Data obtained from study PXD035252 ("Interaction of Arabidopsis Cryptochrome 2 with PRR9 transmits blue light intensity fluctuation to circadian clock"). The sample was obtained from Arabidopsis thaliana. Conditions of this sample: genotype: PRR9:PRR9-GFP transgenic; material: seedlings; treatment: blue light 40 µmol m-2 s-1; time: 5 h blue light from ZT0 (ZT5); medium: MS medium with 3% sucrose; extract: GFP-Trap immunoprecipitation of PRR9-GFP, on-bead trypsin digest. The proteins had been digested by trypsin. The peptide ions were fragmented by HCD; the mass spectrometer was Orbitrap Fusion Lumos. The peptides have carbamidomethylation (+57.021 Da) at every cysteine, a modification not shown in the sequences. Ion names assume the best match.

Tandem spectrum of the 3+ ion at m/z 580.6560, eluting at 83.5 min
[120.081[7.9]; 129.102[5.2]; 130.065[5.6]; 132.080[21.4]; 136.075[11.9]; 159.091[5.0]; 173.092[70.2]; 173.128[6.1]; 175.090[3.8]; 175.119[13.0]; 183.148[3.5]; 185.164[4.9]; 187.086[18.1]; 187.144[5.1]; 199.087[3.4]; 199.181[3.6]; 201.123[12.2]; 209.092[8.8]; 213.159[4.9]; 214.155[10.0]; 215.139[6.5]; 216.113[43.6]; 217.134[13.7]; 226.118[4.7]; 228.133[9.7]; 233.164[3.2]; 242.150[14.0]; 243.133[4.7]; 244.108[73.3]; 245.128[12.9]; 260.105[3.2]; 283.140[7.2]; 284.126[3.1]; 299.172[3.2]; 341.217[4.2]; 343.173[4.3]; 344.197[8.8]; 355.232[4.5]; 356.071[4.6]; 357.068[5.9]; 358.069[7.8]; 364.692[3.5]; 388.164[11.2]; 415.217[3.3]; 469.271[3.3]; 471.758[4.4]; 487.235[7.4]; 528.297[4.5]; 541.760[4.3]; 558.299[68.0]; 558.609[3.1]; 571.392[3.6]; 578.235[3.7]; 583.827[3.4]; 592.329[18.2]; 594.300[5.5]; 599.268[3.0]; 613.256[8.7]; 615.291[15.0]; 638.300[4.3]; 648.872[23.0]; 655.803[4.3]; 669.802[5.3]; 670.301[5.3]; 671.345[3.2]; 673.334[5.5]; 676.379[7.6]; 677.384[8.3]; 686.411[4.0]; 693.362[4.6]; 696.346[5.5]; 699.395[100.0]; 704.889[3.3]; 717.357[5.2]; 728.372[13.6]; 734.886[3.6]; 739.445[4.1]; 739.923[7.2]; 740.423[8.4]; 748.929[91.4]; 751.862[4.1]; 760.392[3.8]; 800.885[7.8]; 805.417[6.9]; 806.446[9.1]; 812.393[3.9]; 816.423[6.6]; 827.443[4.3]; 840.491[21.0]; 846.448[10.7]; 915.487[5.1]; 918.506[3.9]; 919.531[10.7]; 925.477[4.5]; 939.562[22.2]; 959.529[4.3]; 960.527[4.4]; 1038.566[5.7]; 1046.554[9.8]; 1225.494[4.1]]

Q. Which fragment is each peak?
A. 159.091 W immonium; 173.128 int VT-CO; 175.119 y1; 187.144 int TL-CO; 201.123 int VT; 214.155 int LQ-CO; 215.139 int TL; 216.113 a2; 242.150 int LQ; 244.108 b2; 343.173 b3; 355.232 int LQL; 415.217 y7^2; 471.758 y8^2; 528.297 y9^2; 558.299 y5; 592.329 y10^2; 648.872 y11^2; 699.395 y12^2; 739.923 y13-H2O^2; 740.423 y13-NH3^2; 748.929 y13^2; 812.393 y7-NH3; 925.477 y8-NH3; 1038.566 y9-NH3

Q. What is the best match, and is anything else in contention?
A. GWVTLQLIRDPTNAR (99%)

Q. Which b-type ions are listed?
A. b2 and b3.